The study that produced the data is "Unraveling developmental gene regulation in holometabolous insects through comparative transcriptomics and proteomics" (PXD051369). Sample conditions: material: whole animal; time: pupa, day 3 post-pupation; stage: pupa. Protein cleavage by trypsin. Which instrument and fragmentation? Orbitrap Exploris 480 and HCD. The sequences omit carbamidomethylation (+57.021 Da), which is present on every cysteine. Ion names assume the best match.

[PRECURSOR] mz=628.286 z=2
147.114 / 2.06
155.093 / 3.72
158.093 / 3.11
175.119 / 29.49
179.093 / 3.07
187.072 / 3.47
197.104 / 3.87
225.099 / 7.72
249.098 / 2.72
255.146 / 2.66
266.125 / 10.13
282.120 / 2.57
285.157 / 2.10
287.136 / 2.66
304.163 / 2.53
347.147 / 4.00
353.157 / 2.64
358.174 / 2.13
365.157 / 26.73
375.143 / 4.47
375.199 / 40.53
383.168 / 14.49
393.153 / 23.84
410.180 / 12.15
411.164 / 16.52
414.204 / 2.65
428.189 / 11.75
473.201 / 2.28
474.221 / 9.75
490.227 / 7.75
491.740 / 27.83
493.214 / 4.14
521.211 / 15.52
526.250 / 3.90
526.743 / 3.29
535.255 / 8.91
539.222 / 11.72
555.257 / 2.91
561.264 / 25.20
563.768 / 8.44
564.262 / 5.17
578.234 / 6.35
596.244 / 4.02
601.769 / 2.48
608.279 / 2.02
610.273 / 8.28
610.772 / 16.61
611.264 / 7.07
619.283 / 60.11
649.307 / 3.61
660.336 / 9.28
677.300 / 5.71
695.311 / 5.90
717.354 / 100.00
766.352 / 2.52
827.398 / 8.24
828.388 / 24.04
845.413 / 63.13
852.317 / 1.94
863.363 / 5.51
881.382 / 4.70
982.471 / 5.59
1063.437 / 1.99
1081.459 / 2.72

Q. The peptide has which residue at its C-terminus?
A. R, arginine.

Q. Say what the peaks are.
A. 175.119 y1 +R; 304.163 y2 +E; 375.199 y3 +A; 490.227 y4 +D; 561.264 y5 +A; 660.336 y6 +V; 717.354 y7 +G; 845.413 y8 +Q; 982.471 y9 +H; 491.740 y9²⁺; 535.255 y10²⁺ +S; 563.768 y11²⁺ +G; 187.072 b2 +EG; 411.164 b4 +SH; 539.222 b5 +Q; 596.244 b6 +G; 695.311 b7 +V; 766.352 b8 +A; 881.382 b9 +D; 1081.459 b11 +AE; 158.093 y1-NH3; 287.136 y2-NH3; 358.174 y3-NH3; 473.201 y4-NH3; 827.398 y8-H2O; 828.388 y8-NH3; 414.204 y8-H2O²⁺; 526.250 y10-H2O²⁺; 526.743 y10-NH3²⁺; 555.257 y11-NH3²⁺; 393.153 b4-H2O; 521.211 b5-H2O; 578.234 b6-H2O; 677.300 b7-H2O; 863.363 b9-H2O; 1063.437 b11-H2O; 383.168 a4; 619.283 precursor-H2O²⁺; 197.104 SH-CO internal; 225.099 SH internal; 266.125 HQ internal; 282.120 GSH internal; 285.157 QGV internal; 353.157 SHQ internal; 410.180 GSHQ internal

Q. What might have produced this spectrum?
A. EGSHQGVADAER
P(correct): 0.99